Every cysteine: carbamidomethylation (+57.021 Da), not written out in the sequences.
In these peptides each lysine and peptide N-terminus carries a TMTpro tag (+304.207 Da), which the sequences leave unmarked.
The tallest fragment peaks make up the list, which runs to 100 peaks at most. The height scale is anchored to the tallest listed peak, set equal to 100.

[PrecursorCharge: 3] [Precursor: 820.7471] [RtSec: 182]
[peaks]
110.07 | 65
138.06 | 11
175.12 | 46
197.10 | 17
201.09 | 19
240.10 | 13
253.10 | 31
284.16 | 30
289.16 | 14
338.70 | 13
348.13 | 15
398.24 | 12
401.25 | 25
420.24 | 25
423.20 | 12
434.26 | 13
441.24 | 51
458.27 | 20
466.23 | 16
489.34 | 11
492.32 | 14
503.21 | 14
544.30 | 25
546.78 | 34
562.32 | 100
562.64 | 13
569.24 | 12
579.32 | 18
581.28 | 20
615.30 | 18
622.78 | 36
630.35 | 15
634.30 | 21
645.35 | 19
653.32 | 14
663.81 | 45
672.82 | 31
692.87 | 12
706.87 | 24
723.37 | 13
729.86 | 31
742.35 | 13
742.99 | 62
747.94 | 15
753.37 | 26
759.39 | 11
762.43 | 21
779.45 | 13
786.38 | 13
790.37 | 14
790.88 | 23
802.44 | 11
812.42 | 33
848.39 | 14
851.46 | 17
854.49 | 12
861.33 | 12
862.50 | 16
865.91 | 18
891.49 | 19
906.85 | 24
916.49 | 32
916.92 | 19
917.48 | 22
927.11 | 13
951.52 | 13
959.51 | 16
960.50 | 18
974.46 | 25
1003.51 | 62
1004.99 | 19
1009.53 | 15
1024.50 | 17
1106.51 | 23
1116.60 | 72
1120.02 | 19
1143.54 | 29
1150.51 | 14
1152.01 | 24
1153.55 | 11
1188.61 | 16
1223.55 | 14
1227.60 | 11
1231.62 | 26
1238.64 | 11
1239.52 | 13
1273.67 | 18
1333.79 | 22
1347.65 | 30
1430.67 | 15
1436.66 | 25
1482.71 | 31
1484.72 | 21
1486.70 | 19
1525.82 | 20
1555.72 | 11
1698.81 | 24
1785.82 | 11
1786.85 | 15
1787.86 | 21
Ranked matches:
#1 EAGLSQSHDDLSNATATPSVR | near certain, 99%
Elemental formula: C95[13C]7H167N29[15N]2O39
Theoretical neutral mass: 2459.2213 Da
Mass error: -0.7 ppm
Bonds covered: 13 of 20
Protein: Phospholipid transfer protein C2CD2L (C2CD2L, O14523)
Protein's organism: Homo sapiens
Fragment annotation:
110.07  imm. H
175.12  y1
284.16  internal PSV
434.26  b1
441.24  y4-17
458.27  y4
544.30  b3-18
562.32  b3
615.30  b9^2+
630.35  y6
663.81  b10-18^2+
672.82  b10^2+
742.35  y14^2+
762.43  b5
802.44  y8
916.49  y9
959.51  b7-18
960.50  b7-17
1003.51  y10
1004.99  y20-18^2+
1116.60  y11
1231.62  y12
1698.81  y16
1785.82  y17

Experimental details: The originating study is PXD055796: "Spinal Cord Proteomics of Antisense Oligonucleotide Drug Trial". organism=Homo sapiens. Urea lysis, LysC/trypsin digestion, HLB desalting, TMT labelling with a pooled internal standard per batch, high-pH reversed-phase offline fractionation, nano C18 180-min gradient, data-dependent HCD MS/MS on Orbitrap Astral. Experimental condition: run type: fraction series; material: spinal cord tissue; extract: high-pH reversed-phase peptide fraction; fraction: 43. Digestion enzyme: trypsin. Mass spectrometer: Orbitrap Astral. Fragmentation method: HCD.